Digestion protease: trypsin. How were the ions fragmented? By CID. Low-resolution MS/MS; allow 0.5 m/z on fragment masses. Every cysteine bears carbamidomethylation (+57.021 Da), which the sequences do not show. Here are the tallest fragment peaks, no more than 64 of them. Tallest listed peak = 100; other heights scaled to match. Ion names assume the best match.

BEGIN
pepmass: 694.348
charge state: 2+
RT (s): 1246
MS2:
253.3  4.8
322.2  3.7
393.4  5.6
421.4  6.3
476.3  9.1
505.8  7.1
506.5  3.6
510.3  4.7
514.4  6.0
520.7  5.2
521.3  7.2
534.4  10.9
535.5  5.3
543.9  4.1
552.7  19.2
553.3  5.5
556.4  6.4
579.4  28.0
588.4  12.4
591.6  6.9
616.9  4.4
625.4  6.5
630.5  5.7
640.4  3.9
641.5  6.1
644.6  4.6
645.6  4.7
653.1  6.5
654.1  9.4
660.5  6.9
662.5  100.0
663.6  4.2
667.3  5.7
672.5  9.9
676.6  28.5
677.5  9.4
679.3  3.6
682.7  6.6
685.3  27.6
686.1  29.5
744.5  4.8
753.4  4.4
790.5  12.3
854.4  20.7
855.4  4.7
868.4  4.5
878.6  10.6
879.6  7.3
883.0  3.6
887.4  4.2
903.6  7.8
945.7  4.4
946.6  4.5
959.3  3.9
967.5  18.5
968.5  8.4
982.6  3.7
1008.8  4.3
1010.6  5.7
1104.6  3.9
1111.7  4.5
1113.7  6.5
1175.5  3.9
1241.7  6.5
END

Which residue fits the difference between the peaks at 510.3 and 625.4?
The observed gap, 115.1, agrees with the residue mass of aspartate (D), 115.0.

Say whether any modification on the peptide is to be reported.
Yes, it is modified: oxidation on M11.

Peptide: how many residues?
The peptide is 12 residues long.

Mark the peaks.
393.4 = a4, 421.4 = b4, 506.5 = a5, 510.3 = y4, 534.4 = b5, 552.7 = y9++, 579.4 = y10-H2O++, 588.4 = y10++, 625.4 = y5, 685.3 = precursor-H2O++, 753.4 = y6, 854.4 = y7, 855.4 = y7 isotope, 878.6 = b8, 879.6 = b8 isotope, 967.5 = y8, 968.5 = y8 isotope, 1104.6 = y9, 1175.5 = y10, 1241.7 = b11

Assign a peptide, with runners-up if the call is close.
VLAHITQDESM[Oxidation]K
Confidence in the match: 0.99

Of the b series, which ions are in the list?
b4, b5, b8 and b11.

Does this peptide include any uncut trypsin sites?
Zero.

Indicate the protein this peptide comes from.
DNA polymerase I (polA, A0A0H3K8Y7), residues 661 to 672.